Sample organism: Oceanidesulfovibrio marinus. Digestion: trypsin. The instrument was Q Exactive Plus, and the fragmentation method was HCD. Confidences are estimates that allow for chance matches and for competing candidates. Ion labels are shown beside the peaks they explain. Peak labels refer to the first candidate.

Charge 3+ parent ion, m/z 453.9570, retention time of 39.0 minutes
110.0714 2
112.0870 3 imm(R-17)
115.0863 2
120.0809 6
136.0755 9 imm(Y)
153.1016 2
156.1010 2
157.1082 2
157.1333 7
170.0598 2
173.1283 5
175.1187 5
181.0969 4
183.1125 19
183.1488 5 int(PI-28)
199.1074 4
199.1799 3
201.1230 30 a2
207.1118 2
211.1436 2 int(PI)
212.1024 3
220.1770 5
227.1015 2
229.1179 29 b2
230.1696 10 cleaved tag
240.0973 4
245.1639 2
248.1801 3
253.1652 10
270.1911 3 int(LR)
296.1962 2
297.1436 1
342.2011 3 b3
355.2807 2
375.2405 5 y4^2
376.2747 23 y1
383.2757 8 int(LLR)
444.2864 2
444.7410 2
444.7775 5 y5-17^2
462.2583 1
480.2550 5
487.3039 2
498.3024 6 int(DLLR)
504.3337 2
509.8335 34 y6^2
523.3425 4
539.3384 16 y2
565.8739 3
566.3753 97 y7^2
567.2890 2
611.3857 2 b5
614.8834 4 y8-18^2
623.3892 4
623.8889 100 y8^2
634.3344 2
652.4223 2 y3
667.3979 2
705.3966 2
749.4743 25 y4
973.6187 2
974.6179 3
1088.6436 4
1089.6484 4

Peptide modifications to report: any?
Yes, the peptide is modified: a TMT 6/10/11-plex tag on K9.

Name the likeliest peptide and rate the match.
LDLLRPIYK(tmt), probability 99%

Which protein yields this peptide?
S-adenosylmethionine synthase (metK, A0A6P1ZJX8), residues 349 to 357.

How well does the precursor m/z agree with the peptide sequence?
Against the calculated m/z of 453.9569, the error is +0.2 ppm.

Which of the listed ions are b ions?
b2, b3 and b5.